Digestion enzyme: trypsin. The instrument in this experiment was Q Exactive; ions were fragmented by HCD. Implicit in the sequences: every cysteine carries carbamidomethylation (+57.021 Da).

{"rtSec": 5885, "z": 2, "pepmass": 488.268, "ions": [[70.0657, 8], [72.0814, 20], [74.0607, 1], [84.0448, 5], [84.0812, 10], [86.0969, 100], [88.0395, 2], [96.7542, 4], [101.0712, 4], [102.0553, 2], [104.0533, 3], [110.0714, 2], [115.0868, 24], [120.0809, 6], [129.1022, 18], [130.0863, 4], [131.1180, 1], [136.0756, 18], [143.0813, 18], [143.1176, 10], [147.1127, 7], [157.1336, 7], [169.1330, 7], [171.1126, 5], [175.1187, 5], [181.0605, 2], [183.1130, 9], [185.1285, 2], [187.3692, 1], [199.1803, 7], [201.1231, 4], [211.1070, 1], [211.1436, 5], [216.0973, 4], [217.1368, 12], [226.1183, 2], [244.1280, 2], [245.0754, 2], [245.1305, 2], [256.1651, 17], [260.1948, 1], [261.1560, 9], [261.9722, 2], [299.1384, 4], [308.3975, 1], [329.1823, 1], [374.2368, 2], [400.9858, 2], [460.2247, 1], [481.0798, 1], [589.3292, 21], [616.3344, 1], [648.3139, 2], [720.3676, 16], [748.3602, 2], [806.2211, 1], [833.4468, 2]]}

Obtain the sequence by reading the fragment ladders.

The 2+ precursor ion, m/z 488.268, has neutral mass 974.521 Da.

The y-ion series, read from the C-terminus, with a start of 19.018 (water plus a proton):
y1 147.1127: +128.0949 = K
y2 261.1560: +114.0433 = N
y3 374.2368: +113.0808 = L/I
y5 589.3292: +215.0924 = possibly N + T, or Q + S
y6 720.3676: +131.0384 = M
y7 833.4468: +113.0792 = L/I
Last y ion to MH+: 142.08 = possibly A + A

b ladder, starting at 1.007 for a proton, read from the N-terminus:
b2 143.0813: +142.0740 = possibly A + A
b3 256.1651: +113.0838 = L/I

The steps fix <142.0740>LM<215.0924>LNK, where a mass stands for residues that they leave open. Mass does not tell L from I, so L stands for either.

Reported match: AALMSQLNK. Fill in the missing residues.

The gap of 142.0740 is AA, calculated 142.074.
The gap of 215.0924 is SQ, calculated 215.091.
Peptide mass: 974.522 Da (calculated).

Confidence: 0.99
Fragment ions:
- imm Q-NH3, 84.0448
- imm K-NH3, 84.0812
- imm L/I, 86.0969
- imm Q, 101.0712
- imm M, 104.0533
- a2, 115.0868
- y1-H2O, 129.1022
- y1-NH3, 130.0863
- b2, 143.0813
- y1, 147.1127
- int AL-CO, 157.1336
- int AL, 185.1285
- int SQ, 216.0973
- int LM-CO, 217.1368
- y2-NH3, 244.1280
- int LM, 245.1305
- b3, 256.1651
- y2, 261.1560
- int SQL, 329.1823
- y3, 374.2368
- int LMSQ, 460.2247
- y5, 589.3292
- y6, 720.3676
- y7, 833.4468